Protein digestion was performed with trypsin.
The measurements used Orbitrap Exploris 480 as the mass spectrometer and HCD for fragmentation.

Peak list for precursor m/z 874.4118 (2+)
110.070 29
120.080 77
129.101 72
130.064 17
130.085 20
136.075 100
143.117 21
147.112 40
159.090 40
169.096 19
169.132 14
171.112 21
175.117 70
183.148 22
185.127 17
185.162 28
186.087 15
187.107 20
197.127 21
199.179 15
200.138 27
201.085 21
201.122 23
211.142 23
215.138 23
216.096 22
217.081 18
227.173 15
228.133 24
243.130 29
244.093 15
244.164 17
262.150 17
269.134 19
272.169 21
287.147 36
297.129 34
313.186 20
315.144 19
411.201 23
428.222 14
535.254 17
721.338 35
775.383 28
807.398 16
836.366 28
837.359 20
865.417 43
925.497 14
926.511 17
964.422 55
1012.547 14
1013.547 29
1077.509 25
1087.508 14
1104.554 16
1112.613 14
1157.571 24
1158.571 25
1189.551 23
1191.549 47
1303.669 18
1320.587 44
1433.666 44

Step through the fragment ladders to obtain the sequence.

Charge 2+ and m/z 874.4118 put the neutral mass of the precursor at 1746.809 Da.

y fragments, read from the C-terminus, starting with one water and one proton (19.018):
y1 175.117: +156.099 = R
y2 262.150: +87.033 = S
y4 535.254: +273.104 = possibly C(+57.02) + L/I, or S + W (order not shown)
y5 721.338: +186.084 = W
y6 836.366: +115.028 = D
y7 964.422: +128.056 = Q
y8 1077.509: +113.087 = L/I
y9 1191.549: +114.040 = N
y10 1320.587: +129.038 = E
y11 1433.666: +113.079 = L/I
What is left from the last y ion to MH+: 314.15 = possibly Q + W (order not shown)

b-ion ladder, read starting at the N-terminus, from a single proton (1.007):
b2 315.144: +314.137 = possibly Q + W (order not shown)
b3 428.222: +113.078 = L/I

From these steps alone: <gap 314.137>LENLQDW<gap 273.104>SR. L stands for leucine or isoleucine, which have the same mass.

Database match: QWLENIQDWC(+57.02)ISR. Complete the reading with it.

- QW: calculated 314.138, observed 314.137
- C(+57.02)I: calculated 273.115, observed 273.104
The peptide's calculated mass is 1746.815 Da.

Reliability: 99%
Marked peaks: {"y(1)+": 175.117, "y(7)+": 964.422, "y(9)+": 1191.549, "y(10)+": 1320.587, "y(11)+": 1433.666, "Imm-W": 159.090, "a(2)+": 287.147, "y(5)+": 721.338, "b(2)-H2O+": 297.129, "y(6)+": 836.366, "y(8)+": 1077.509, "b(3)-NH3+": 411.201, "b(2)+": 315.144, "y(2)+": 262.150, "y(4)+": 535.254, "b(3)+": 428.222}